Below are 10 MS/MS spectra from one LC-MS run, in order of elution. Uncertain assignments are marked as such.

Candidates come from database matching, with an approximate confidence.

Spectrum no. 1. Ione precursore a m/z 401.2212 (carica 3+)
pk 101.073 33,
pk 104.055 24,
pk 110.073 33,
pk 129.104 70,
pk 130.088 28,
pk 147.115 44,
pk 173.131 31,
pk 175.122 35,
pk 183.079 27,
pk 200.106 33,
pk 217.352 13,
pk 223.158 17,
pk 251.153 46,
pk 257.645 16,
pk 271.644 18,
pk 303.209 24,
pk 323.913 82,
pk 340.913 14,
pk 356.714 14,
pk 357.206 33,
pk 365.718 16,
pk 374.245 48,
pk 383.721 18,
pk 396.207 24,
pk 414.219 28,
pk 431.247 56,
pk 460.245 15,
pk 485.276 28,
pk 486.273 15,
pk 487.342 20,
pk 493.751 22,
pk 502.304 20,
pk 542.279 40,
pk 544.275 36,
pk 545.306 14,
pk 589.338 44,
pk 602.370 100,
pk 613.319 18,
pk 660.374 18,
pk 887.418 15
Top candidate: HLYQASQAGVK
Confidence in the match: firm, 99%
Mass error: +13.8 ppm | Precursor neutral mass: 1200.642 Da
Peak identities: y_1-H2O (129.104), y_4 (374.245), b_2 (251.153), y_6 (589.338), y_1 (147.115), b_4 (542.279), Q immonium (101.073), H immonium (110.073), y_5-NH3 (485.276), b_3 (414.219), y_1-NH3 (130.088), b_3-H2O (396.207), y_3 (303.209), y_5 (502.304), y_7 (660.374), b_4²⁺ (271.644), b_5 (613.319), a_2 (223.158)

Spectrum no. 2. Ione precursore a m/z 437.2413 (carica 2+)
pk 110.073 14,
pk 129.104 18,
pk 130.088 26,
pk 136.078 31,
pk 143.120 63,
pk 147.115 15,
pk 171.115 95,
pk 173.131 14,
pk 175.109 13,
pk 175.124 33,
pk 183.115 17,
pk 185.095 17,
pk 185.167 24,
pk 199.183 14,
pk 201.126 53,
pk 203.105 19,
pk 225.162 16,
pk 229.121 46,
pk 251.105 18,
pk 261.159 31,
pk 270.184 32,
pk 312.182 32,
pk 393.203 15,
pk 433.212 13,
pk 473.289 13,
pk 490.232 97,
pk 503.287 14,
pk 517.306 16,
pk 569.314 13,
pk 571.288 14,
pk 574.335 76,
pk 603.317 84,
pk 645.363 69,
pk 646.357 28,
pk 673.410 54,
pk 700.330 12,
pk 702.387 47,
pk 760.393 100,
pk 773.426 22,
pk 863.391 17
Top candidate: IDAADQLK
Confidence in the match: firm, 98%
Mass error: +8.8 ppm | Precursor neutral mass: 872.468 Da
Peak identities: y_7 (760.393), y_6 (645.363), a_2 (201.126), b_2 (229.121), y_1-NH3 (130.088), y_1-H2O (129.104), y_1 (147.115), y_4 (503.287)

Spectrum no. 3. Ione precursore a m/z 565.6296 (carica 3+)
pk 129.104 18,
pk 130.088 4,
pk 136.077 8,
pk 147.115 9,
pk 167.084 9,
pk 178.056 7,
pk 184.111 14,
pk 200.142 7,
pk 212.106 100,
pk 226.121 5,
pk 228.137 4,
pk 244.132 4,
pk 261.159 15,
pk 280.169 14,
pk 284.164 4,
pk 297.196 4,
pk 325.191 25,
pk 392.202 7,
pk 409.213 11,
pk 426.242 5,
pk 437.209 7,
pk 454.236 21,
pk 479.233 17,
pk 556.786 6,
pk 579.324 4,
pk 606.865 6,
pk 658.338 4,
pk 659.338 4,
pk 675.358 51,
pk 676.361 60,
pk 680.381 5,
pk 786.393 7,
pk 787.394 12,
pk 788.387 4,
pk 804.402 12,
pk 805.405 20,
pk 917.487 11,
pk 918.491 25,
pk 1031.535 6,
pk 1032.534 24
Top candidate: DGYM[Oxidation]VRPVQGASGLTK
Confidence in the match: tentative, 60%
Precursor neutral mass: 1693.867 Da
Peak identities: y_1 (147.115), Y immonium (136.077), y_12²⁺ (606.865), y_13²⁺ (680.381), y_1-NH3 (130.088)

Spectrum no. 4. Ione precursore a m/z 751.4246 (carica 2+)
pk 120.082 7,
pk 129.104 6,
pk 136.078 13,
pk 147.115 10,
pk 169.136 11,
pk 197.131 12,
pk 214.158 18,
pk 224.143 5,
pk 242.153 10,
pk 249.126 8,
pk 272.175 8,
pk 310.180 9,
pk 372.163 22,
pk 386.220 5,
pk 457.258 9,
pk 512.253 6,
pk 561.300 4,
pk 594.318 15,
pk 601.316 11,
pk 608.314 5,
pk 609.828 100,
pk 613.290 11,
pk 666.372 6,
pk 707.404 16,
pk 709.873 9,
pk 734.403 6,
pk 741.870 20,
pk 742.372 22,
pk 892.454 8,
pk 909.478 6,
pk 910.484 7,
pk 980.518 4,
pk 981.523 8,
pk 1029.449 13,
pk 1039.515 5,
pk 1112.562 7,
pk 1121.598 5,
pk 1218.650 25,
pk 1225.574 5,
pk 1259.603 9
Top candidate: IGIPSNNVLHANPR
Confidence in the match: firm, 99%
Mass error: +12.3 ppm | Precursor neutral mass: 1500.835 Da
Peak identities: y_11²⁺ (609.828), y_11 (1218.650), y_6 (707.404), y_5 (594.318), y_11-NH3²⁺ (601.316), y_4 (457.258), y_2 (272.175), y_12²⁺ (666.372), internal-PSNNV (512.253), y_10 (1121.598), y_3 (386.220), y_10²⁺ (561.300)

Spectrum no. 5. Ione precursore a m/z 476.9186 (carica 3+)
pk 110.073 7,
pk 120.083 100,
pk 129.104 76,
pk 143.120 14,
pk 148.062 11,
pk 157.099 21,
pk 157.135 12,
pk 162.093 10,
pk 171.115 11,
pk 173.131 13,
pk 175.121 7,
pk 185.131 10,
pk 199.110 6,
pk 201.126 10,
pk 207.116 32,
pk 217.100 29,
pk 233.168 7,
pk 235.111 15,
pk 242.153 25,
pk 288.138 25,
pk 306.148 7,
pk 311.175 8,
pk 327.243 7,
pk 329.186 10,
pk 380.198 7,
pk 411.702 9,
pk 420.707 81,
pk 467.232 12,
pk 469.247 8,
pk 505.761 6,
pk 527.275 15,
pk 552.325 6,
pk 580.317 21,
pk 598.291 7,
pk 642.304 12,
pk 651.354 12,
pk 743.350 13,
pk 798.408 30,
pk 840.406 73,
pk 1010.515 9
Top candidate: FSALGLPTDTHNR
Confidence in the match: firm, 99%
Mass error: +12.8 ppm | Protein: DNA ligase (ligA, A0A9Q3XT17) | Taxon: Leuconostoc gasicomitatum | Precursor neutral mass: 1427.734 Da
Peak identities: F immonium (120.083), y_7²⁺ (420.707), y_7 (840.406), a_2 (207.116), b_2-H2O (217.100), b_3-H2O (288.138), internal-ALG (242.153), y_4 (527.275), b_2 (235.111), internal-LG-CO (143.120), y_6 (743.350), internal-AL-CO (157.135), y_5 (642.304), internal-LG (171.115), internal-SALG (329.186), internal-AL (185.131), y_7-H2O²⁺ (411.702), y_9 (1010.515), H immonium (110.073), b_3 (306.148), y_1 (175.121), y_9²⁺ (505.761), internal-PT (199.110)

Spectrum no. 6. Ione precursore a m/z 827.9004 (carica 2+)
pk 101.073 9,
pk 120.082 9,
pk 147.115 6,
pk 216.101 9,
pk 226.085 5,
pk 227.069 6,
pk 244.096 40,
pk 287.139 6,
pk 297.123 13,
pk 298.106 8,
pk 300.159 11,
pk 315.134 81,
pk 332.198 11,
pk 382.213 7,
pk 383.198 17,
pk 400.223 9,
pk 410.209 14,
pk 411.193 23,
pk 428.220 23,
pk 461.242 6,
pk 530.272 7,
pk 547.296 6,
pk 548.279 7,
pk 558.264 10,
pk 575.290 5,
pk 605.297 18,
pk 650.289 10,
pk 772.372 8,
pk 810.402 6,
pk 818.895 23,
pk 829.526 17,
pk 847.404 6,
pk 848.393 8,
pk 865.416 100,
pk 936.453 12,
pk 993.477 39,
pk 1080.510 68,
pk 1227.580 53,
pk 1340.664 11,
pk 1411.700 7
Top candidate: QDALFSGAPYGSENAK
Confidence in the match: firm, 99%
Mass error: +13.8 ppm | Protein: dextransucrase (KIJ07_01180, A0ABS7V231) | Taxon: Leuconostoc gelidum | Precursor neutral mass: 1653.786 Da
Peak identities: y_8 (865.416), b_3 (315.134), y_11 (1080.510), y_12 (1227.580), b_2 (244.096), y_10 (993.477), b_4-NH3 (411.193), precursor-H2O²⁺ (818.895), b_4 (428.220), y_6 (605.297), b_4-H2O (410.209), b_3-H2O (297.123), y_9 (936.453), y_13 (1340.664), y_3 (332.198), internal-DAL (300.159), b_5-NH3 (558.264), a_4 (400.223), F immonium (120.082), a_1 (101.073), a_2 (216.101), b_3-NH3 (298.106), b_8-H2O (772.372), y_8-NH3 (848.393), y_14 (1411.700), y_5 (548.279), b_2-NH3 (227.069), a_3 (287.139), y_8-H2O (847.404), y_1 (147.115), a_5 (547.296), y_4 (461.242), b_2-H2O (226.085), b_5 (575.290)

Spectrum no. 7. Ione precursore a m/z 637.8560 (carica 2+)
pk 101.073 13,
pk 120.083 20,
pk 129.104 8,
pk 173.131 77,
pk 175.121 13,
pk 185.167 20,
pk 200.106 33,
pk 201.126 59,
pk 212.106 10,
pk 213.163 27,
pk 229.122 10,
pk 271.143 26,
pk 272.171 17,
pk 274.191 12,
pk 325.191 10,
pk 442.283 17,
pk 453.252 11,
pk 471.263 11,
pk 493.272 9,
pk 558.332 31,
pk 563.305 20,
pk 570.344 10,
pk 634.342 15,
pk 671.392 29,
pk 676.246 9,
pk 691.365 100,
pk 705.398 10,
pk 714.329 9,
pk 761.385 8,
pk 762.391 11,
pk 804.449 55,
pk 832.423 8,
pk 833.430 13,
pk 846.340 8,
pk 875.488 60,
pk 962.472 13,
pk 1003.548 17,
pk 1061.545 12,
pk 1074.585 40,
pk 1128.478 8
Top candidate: TVAQAIGAGMISR
Confidence in the match: firm, 99%
Mass error: +12.7 ppm | Precursor neutral mass: 1273.697 Da
Peak identities: y_7 (691.365), a_2 (173.131), y_9 (875.488), b_2 (201.126), y_8 (804.449), y_11 (1074.585), internal-AQ (200.106), internal-AQA (271.143), y_5 (563.305), y_10 (1003.548), y_6 (634.342), Q immonium (101.073), y_1 (175.121), b_5-H2O (453.252), b_5 (471.263), y_10-H2O²⁺ (493.272)

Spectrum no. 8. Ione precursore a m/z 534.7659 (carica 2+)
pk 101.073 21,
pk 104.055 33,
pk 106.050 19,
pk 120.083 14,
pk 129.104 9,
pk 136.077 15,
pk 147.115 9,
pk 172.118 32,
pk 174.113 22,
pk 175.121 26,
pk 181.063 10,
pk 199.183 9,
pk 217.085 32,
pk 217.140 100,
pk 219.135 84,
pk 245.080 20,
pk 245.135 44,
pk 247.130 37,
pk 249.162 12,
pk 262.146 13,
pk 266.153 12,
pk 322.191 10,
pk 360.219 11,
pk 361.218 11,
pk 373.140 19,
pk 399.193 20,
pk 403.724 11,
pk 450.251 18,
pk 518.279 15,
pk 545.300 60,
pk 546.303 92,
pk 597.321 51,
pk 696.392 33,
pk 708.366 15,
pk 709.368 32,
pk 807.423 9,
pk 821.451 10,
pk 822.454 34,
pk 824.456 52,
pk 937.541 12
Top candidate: DEQVFQFR
Confidence in the match: firm, 99%
Mass error: +12.8 ppm | Protein: Uncharacterized protein (C122C_1007, A0A9Q3SZ30) | Taxon: Leuconostoc gasicomitatum | Precursor neutral mass: 1067.517 Da
Peak identities: y_6 (824.456), y_4 (597.321), y_5 (696.392), a_2 (217.085), y_1 (175.121), Q immonium (101.073), b_2 (245.080), b_3 (373.140), y_3 (450.251), F immonium (120.083), y_2 (322.191), y_6-NH3 (807.423)

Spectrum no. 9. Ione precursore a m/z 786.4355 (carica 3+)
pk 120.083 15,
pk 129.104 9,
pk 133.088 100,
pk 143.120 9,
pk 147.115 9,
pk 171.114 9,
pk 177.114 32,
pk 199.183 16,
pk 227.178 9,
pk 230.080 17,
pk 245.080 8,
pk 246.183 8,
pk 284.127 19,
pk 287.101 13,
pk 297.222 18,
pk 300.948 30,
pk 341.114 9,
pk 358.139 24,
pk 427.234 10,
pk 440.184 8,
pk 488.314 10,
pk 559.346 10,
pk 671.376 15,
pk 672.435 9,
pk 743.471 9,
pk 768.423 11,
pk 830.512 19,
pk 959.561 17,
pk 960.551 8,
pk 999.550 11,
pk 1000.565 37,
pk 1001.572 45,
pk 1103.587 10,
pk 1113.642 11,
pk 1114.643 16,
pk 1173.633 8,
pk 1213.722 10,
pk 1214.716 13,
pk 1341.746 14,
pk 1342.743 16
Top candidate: AVANAIVEFTPADVESALALEVK
Confidence in the match: firm, 99%
Mass error: +13.6 ppm | Protein: Elongation factor Ts (tsf, A0A9Q3T072) | Taxon: Leuconostoc gasicomitatum | Precursor neutral mass: 2356.285 Da
Peak identities: internal-PAD (284.127), y_8 (830.512), y_9 (959.561), y_13 isotope (1342.743), y_13²⁺ (671.376), F immonium (120.083), y_13 (1341.746), b_8 (768.423), b_5 (427.234), y_4 (488.314), y_5 (559.346), y_7 (743.471), y_6 (672.435), y_1 (147.115), y_1-H2O (129.104), a_2 (143.120), b_2 (171.114), y_11 (1173.633), y_2 (246.183)

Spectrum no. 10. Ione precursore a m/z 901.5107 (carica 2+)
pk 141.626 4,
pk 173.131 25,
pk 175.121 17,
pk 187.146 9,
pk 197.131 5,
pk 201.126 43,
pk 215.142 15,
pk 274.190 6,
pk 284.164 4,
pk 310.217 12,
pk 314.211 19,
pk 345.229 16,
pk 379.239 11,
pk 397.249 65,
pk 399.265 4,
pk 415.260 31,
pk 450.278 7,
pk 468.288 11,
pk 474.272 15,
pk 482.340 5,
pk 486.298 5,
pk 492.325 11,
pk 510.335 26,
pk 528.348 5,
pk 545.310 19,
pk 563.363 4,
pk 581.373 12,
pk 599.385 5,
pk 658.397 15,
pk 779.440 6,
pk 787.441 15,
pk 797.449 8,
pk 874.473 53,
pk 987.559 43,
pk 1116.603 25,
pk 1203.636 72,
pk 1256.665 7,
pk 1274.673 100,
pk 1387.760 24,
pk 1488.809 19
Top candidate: SILTIASEISELAEAVR
Confidence in the match: firm, 99%
Mass error: +13.1 ppm | Precursor neutral mass: 1801.007 Da
Peak identities: y_12 (1274.673), y_11 (1203.636), b_4-H2O (397.249), y_8 (874.473), y_9 (987.559), b_2 (201.126), b_4 (415.260), b_5-H2O (510.335), y_10 (1116.603), a_2 (173.131), y_13 (1387.760), b_3 (314.211), y_14 (1488.809), y_5 (545.310), y_1 (175.121), y_3 (345.229), y_7 (787.441), y_6 (658.397), y_4 (474.272), internal-LT (215.142), b_6-H2O (581.373), internal-LT-CO (187.146), b_8-H2O (797.449), y_12-H2O (1256.665), y_2 (274.190), b_5 (528.348), b_6 (599.385), internal-LT-H2O (197.131), internal-LTIA (399.265)

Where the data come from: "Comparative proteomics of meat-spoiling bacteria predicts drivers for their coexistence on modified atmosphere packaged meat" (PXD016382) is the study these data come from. Conditions of this sample: material: bacterial cells; medium: meat simulation medium; time: exponential growth phase. The digest was prepared with trypsin. Fragmentation by HCD; spectra measured on Q Exactive HF-X.